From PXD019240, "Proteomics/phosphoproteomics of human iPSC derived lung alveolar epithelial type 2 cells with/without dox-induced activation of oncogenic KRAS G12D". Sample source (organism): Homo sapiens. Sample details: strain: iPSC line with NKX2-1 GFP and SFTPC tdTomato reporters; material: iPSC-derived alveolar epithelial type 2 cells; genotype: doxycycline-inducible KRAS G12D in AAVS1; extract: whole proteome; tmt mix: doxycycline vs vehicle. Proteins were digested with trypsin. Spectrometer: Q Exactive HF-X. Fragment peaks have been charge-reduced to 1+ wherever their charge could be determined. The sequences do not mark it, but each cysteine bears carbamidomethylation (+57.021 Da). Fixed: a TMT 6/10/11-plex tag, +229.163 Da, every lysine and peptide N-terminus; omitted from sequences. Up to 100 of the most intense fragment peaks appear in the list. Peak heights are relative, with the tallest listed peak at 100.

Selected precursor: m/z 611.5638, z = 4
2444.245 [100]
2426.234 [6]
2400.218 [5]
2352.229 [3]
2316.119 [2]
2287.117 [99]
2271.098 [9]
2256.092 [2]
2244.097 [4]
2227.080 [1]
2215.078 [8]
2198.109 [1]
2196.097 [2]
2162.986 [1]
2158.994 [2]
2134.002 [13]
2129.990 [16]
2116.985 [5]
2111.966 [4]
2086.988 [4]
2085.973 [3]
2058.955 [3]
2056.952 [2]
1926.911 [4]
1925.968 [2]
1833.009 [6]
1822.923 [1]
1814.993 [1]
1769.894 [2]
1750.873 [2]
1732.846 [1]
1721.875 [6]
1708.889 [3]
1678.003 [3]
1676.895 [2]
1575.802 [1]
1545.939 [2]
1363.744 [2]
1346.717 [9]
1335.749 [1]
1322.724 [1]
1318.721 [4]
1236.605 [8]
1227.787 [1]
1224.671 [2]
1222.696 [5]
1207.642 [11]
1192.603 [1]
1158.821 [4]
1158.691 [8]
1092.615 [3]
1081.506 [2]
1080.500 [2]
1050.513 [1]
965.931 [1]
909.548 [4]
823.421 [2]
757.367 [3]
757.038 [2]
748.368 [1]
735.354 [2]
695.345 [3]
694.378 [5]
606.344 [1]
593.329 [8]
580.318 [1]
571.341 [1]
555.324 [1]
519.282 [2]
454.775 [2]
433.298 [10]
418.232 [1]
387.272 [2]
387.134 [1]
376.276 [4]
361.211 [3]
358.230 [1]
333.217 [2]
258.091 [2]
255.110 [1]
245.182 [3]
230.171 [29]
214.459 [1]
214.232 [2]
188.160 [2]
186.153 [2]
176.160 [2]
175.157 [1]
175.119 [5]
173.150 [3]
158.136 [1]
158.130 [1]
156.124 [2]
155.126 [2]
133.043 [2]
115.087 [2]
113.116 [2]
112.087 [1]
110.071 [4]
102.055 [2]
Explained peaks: 376.276 (y_1 +K) | 433.298 (y_2 +G) | 593.329 (y_3 +C) | 694.378 (y_4 +T) | 823.421 (y_5 +E) | 1080.500 (y_7 +PC) | 1236.605 (y_8 +R) | 1708.889 (y_10 +KD) | 361.211 (b_1 +M) | 418.232 (b_2 +G) | 519.282 (b_3 +T) | 735.354 (b_5 +SE) | 1092.615 (b_6 +K) | 1207.642 (b_7 +D) | 1363.744 (b_8 +R) | 1346.717 (b_8-NH3) | 1732.846 (b_11-NH3) | 333.217 (a_1) | 1335.749 (a_8) | 102.055 (Imm-E) | 112.087 (Imm-R-NH3) | 133.043 (Imm-C(cam)) | 230.171 (tag ion)
Call: MGTSEKDRPCETCGK
Chance of being right: 90%
Also possible: none found
Modifications: only the fixed ones | Error: -0.5 ppm | Bonds covered: 12 of 14 | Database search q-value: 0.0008 | Organism: Homo sapiens | Neutral mass: 2442.226 Da | Order not shown by the fragments: S4-E5, P9-C10